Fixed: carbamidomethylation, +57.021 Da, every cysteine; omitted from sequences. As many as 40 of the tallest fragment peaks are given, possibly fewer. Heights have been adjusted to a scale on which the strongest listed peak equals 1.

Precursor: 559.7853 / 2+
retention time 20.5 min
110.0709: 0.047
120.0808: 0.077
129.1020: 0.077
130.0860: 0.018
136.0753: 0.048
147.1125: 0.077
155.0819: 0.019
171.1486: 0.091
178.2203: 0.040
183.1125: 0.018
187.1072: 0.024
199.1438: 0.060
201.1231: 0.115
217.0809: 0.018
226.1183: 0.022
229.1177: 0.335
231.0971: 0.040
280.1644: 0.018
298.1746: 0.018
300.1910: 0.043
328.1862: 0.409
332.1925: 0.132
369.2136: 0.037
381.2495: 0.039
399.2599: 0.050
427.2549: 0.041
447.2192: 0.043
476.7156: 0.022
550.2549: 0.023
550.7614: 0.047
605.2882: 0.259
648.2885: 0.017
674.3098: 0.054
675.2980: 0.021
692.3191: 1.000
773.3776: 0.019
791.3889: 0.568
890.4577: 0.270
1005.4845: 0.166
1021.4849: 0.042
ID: LDVVSGTDGQK [90%]
Elemental formula: C46H79N13O19
Calculated mass: 1117.5615 Da
Bonds covered: 8 of 10
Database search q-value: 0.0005
Order taken from the database: G6-T7, G9-Q10
Peak annotations:
110.0709: 0.047 = ?
120.0808: 0.077 = ?
129.1020: 0.077 = y1-18
130.0860: 0.018 = y1-17
136.0753: 0.048 = ?
147.1125: 0.077 = y1
155.0819: 0.019 = ?
171.1486: 0.091 = int(VV-28)
178.2203: 0.040 = ?
183.1125: 0.018 = ?
187.1072: 0.024 = int(VS)
199.1438: 0.060 = int(VV)
201.1231: 0.115 = a2
217.0809: 0.018 = int(TD)
226.1183: 0.022 = ?
229.1177: 0.335 = b2
231.0971: 0.040 = ?
280.1644: 0.018 = ?
298.1746: 0.018 = ?
300.1910: 0.043 = a3
328.1862: 0.409 = b3
332.1925: 0.132 = y3
369.2136: 0.037 = ?
381.2495: 0.039 = ?
399.2599: 0.050 = a4
427.2549: 0.041 = b4
447.2192: 0.043 = y4
476.7156: 0.022 = ?
550.2549: 0.023 = ?
550.7614: 0.047 = ?
605.2882: 0.259 = y6
648.2885: 0.017 = ?
674.3098: 0.054 = y7-18
675.2980: 0.021 = y7-17
692.3191: 1.000 = y7
773.3776: 0.019 = y8-18
791.3889: 0.568 = y8
890.4577: 0.270 = y9
1005.4845: 0.166 = y10
1021.4849: 0.042 = ?

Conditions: Conditions of this sample: run type: standard; material: synthetic tryptic peptide pool. Instrument = Orbitrap Fusion ETD; fragmentation = HCD. The peptides are synthetic standards.